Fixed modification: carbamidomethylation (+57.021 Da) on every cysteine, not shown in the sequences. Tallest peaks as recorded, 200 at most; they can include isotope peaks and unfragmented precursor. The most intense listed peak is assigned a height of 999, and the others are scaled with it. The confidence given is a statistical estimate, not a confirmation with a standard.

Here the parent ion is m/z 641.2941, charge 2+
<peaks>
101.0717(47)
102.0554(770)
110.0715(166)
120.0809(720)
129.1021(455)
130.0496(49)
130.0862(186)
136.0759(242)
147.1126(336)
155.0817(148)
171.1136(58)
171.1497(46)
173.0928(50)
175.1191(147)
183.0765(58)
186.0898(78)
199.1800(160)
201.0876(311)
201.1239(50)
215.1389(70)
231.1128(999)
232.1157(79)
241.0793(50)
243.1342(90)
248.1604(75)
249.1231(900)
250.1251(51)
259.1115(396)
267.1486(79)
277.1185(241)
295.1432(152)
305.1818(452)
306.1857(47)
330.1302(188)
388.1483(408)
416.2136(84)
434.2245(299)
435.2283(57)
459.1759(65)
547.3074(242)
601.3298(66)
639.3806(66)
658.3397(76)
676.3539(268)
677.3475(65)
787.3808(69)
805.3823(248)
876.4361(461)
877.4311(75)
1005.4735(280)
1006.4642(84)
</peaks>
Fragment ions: 147.11 = y1 +K, 248.16 = y2 +T, 305.18 = y3 +G, 434.22 = y4 +E, 547.31 = y5 +I, 676.35 = y6 +E, 876.44 = y8 +AE, 1005.47 = y9 +E, 277.12 = b2 +EF, 129.10 = y1-H2O, 130.09 = y1-NH3, 416.21 = y4-H2O, 658.34 = y6-H2O, 787.38 = y7-H2O, 388.15 = b3-H2O, 102.06 = a1, 249.12 = a2, 173.09 = internal-EA-CO, 183.08 = internal-EA-H2O, 201.09 = internal-EA, 215.14 = internal-EI-CO, 243.13 = internal-EI, 330.13 = internal-EAE, 120.08 = imm F, 250.13 = a2 13C, 306.19 = y3 13C, 435.23 = y4 13C
Putative peptide: EFEAEEIEGTK
Conf.: very high
Chemical formula: C55H84N12O23
Error: -2.8 ppm
Bond coverage: 8 of 10
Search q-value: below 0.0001
Organism: Glycine max
Precursor neutral mass: 1280.574 Da
Stretches of unproven order: E1-F2, A4-E5

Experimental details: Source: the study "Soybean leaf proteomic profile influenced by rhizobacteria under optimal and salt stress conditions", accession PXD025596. The specimen is from Glycine max. Recorded for this sample: material: leaf; setting: growth chamber, vermiculite; time: 28 days after planting. Enzyme used for proteolysis: trypsin. Recorded on Q Exactive HF.